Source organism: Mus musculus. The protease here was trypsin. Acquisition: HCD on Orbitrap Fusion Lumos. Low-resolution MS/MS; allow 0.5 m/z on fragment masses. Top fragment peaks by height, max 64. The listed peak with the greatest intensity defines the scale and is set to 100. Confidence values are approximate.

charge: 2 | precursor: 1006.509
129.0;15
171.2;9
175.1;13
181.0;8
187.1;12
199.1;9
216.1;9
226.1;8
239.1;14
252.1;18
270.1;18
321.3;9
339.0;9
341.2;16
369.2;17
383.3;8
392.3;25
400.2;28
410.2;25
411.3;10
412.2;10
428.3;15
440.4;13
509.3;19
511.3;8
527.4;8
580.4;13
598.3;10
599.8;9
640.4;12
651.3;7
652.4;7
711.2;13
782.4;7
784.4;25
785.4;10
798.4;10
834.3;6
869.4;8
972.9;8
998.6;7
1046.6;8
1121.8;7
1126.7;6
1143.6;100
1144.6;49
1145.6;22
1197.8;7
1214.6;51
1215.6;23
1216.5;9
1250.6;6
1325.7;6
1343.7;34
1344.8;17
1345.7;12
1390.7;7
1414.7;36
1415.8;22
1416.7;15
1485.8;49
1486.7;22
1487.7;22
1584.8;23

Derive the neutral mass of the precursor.
Applying (m/z − 1.00728) × 2 yields 2011.003 Da.

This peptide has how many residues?
20 residues.

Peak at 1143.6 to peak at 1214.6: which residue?
The residue matching the gap of 71.0 is alanine (A), residue mass 71.0.

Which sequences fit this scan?
#1 SAPTAVAAEAPFDAAELPQR - very strong, 99%

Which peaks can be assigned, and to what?
175.1 y1 | 239.1 b3-17 | 383.3 y3-17 | 400.2 y3 | 410.2 b5-18 | 411.3 b5-18 iso1 | 428.3 b5 | 509.3 b6-18 | 527.4 b6 | 580.4 b7-18 | 598.3 b7 | 651.3 b8-18 | 784.4 y7 | 785.4 y7 iso1 | 798.4 b9 | 869.4 b10 | 1046.6 y9 | 1126.7 y10-17 | 1143.6 y10 | 1144.6 y10 iso1 | 1197.8 y11-17 | 1214.6 y11 | 1215.6 y11 iso1 | 1325.7 y12-18 | 1343.7 y12 | 1344.8 y12 iso1 | 1414.7 y13 | 1415.8 y13 iso1 | 1485.8 y14 | 1486.7 y14 iso1 | 1584.8 y15

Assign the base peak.
m/z 1143.6: y10, the last 10 residues (PFDAAELPQR), charge 1+.

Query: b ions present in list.
b5, b6, b7, b9 and b10.